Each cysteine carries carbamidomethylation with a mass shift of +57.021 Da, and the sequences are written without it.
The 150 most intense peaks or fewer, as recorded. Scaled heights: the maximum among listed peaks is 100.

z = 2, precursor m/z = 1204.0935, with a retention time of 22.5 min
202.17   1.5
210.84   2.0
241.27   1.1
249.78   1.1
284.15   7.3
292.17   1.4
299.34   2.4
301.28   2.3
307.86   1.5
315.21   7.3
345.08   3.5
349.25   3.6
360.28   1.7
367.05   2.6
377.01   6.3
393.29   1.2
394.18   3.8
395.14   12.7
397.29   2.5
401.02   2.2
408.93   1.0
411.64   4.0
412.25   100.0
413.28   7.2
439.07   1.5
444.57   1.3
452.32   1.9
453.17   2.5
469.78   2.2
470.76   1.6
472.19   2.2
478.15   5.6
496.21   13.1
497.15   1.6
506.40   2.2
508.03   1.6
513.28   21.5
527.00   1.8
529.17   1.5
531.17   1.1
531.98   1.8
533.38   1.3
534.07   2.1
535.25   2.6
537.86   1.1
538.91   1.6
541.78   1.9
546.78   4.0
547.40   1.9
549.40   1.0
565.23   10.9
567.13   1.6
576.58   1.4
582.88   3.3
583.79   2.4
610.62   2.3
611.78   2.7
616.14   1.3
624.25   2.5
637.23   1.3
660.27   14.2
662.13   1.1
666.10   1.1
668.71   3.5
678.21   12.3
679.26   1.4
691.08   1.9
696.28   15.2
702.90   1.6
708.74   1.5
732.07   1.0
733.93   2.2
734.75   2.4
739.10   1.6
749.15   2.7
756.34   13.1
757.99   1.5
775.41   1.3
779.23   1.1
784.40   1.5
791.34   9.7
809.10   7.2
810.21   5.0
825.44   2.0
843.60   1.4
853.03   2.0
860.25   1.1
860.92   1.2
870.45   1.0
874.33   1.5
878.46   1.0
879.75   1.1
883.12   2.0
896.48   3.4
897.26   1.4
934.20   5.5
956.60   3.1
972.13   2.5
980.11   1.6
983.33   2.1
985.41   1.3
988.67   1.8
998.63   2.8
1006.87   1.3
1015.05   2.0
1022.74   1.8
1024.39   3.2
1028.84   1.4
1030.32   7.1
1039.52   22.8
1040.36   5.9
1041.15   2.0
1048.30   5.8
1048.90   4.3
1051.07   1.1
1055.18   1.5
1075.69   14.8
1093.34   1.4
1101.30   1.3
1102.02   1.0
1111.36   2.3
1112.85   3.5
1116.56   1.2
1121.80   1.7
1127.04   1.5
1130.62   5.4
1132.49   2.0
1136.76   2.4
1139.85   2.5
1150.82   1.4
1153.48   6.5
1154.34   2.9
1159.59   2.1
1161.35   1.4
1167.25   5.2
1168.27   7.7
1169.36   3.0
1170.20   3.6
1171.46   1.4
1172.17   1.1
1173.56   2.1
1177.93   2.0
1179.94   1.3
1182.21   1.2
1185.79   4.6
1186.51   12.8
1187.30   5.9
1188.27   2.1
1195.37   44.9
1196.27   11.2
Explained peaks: 315.21 y3 +PAK, 412.25 y4 +P, 513.28 y5 +T, 756.34 y7 +NE, 1039.52 y10 +PAD, 1075.69 y20²⁺, 395.14 b3 +EQH, 496.21 b4 +T, 696.28 b6 +SI, 896.48 b8 +IS, 1024.39 b9 +Q, 1153.48 b10 +E, 394.18 y4-H2O, 478.15 b4-H2O, 565.23 b5-H2O, 678.21 b6-H2O, 791.34 b7-H2O, 1195.37 precursor-H2O²⁺, 413.28 y4+i, 497.15 b4+i, 1040.36 y10+i, 1154.34 b10+i
Match: EQHTSIISQESKPADNETPPAK, 0.99
PTMs: none
Chemical formula: C101H163N29O39
Calculated mass: 2406.1663 Da
Cleavages seen: 12 of 21
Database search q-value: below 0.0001
Protein match: Protein YloV (yloV, O34751)
Species: Bacillus subtilis
Order not fixed by the main ion series: E1-Q2, S5-I6, I7-S8, S11-K12, P13-D15, N16-E17, P20-K22

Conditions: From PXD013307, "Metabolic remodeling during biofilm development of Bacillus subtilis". Source organism: Bacillus subtilis subsp. subtilis NCIB 3610 = ATCC 6051 = DSM 10. Experimental condition: strain: NCIB 3610; material: pellicle biofilm cells; time: 32 h. Enzyme used for proteolysis: trypsin. Fragmented by HCD. Fragments were measured at unit resolution, so match them within 0.5 m/z.